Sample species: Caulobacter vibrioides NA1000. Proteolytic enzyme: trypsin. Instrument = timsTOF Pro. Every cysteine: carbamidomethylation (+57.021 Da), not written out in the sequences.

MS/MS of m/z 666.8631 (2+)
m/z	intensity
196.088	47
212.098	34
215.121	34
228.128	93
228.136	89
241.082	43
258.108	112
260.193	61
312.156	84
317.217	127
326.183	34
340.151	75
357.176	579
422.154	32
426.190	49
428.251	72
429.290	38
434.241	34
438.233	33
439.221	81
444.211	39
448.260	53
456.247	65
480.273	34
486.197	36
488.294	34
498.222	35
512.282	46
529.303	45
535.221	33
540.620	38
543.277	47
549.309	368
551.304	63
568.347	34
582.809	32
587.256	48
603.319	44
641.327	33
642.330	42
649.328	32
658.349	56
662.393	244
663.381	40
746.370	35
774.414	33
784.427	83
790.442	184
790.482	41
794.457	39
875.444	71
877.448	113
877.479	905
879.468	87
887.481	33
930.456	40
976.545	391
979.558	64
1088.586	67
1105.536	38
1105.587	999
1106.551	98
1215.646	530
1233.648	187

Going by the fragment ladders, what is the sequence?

The precursor, m/z 666.8631 with charge state 2+, has neutral mass 1331.712 Da.

y series, reading in from the C-terminus, initial value water plus a proton (19.018):
y2 260.193: +241.175 = a gap that fits K + L/I (order open)
y3 317.217: +57.024 = G
y4 448.260: +131.043 = M
y5 549.309: +101.049 = T
y6 662.393: +113.084 = L/I
y7 790.442: +128.049 = Q
y8 877.479: +87.037 = S
y9 976.545: +99.066 = V
y10 1105.587: +129.042 = E
y11 1233.648: +128.061 = Q
Taking the last y ion from MH+ leaves 99.07 = V

b series (read from the N-terminus; start 1.007, a proton):
b2 228.136: +227.129 = a gap that fits A + R, or L/I + N, or Q + V (order open)
b3 357.176: +129.040 = E
b4 456.247: +99.071 = V
b5 543.277: +87.030 = S
b7 784.427: +241.150 = a gap that fits L/I + Q (order open)

Together the steps give VQEVSQLTMG[241.175 Da], with each open stretch written as its mass. Read L as L or I.

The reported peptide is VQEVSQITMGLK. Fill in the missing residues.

241.175 = LK (calculated 241.179)
Its calculated mass is 1331.712 Da, and the precursor gives 1331.712.

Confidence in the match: 99%
Peak identities:
* 260.193 = y2
* 317.217 = y3
* 448.260 = y4
* 549.309 = y5
* 662.393 = y6
* 790.442 = y7
* 877.479 = y8
* 976.545 = y9
* 1105.587 = y10
* 1233.648 = y11
* 228.136 = b2
* 357.176 = b3
* 456.247 = b4
* 543.277 = b5
* 784.427 = b7
* 480.273 = y9-NH3²⁺
* 1088.586 = y10-NH3
* 1215.646 = y11-H2O
* 340.151 = b3-NH3
* 438.233 = b4-H2O
* 439.221 = b4-NH3
* 428.251 = a4
* 658.349 = prec-NH3²⁺
* 258.108 = int(QE)
* 444.211 = int(QEVS)